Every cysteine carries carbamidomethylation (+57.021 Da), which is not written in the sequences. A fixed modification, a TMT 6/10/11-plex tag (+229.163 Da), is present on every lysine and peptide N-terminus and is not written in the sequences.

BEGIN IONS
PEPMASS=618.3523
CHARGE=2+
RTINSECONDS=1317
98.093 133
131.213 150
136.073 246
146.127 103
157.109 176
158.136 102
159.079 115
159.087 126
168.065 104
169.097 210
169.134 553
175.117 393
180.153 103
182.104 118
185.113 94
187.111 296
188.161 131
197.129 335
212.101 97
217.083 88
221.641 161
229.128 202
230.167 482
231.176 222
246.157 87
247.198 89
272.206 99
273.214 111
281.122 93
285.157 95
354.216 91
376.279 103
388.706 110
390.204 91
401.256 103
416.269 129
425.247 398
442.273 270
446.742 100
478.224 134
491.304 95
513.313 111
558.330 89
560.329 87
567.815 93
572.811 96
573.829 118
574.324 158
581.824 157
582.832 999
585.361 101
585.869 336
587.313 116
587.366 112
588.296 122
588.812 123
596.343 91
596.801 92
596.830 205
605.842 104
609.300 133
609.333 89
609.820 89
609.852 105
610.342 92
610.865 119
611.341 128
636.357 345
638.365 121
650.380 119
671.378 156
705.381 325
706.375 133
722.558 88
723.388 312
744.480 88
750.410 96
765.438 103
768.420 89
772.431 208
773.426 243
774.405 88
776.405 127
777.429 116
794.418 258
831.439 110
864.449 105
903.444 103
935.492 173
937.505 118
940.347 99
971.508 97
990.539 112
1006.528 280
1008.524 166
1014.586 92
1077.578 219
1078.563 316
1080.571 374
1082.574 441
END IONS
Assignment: AYTASAPVRA [high]
Molecular formula: C52[13C]4H91N14[15N]O16
Calculated monoisotopic mass: 1234.6873 Da
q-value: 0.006
Neutral mass: 1234.690 Da
Residues whose order the peaks leave open: P7-V8
Peak assignments: 136.073: imm Y; 229.128: y2-NH3; 246.157: y2; 273.214: a1; 425.247: y4-NH3; 442.273: y4; 513.313: y5; 573.829: b9++; 609.333: p-H2O++; 636.357: b4; 671.378: y7; 705.381: b5-H2O; 723.388: b5; 772.431: y8; 776.405: b6-H2O; 794.418: b6; 935.492: y9; 990.539: b8

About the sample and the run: The sample was digested using trypsin.